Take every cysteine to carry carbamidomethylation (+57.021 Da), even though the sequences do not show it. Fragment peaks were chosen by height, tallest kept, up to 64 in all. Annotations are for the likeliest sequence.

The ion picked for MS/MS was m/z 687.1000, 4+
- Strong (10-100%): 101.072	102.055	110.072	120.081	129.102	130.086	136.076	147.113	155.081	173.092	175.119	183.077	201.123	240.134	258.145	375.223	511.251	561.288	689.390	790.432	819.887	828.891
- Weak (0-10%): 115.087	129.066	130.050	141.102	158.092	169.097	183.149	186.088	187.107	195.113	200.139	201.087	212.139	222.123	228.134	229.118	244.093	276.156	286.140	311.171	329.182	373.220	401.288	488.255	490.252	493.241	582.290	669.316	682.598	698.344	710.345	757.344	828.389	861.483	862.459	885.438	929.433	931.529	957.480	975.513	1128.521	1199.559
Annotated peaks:
y1 147.113
y2 276.156
y3 375.223
y4 490.252
y5 561.288
y6 689.390
y7 790.432
y9 975.513
y9^2+ 488.255
b2 201.087
b15^2+ 828.891
b16^2+ 885.438
y1-H2O 129.102
y1-NH3 130.086
y2-H2O 258.145
b2-H2O 183.077
b5-H2O 511.251
b6-H2O 582.290
b7-H2O 710.345
b13-H2O^2+ 698.344
b15-H2O^2+ 819.887
a1 102.055
a2 173.092
precursor-NH3^4+ 682.598
NA-CO internal 158.092
NA internal 186.088
KA internal 200.139
LD-CO internal 201.123
IN internal 228.134
LD internal 229.118
DQ internal 244.093
ADV internal 286.140
AEK-H2O internal 311.171
AEK internal 329.182
Q immonium 101.072
Best candidate: EAEKAAQTAERLDQDINATKADVEK selected as M+1, highly likely
Mods: none; Taxon: Homo sapiens; Neutral mass: 2744.371 Da (M+1 peak)

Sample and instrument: Sample source (organism): Homo sapiens. Sample conditions: strain: HUVEC (primary human umbilical vein endothelial cells); material: endothelial cells; treatment: interleukin 1-beta; extract: cytoplasmic fraction; method: Q Exactive, data-dependent acquisition, label-free. Cleavage enzyme: trypsin. MS/MS fragmentation: HCD.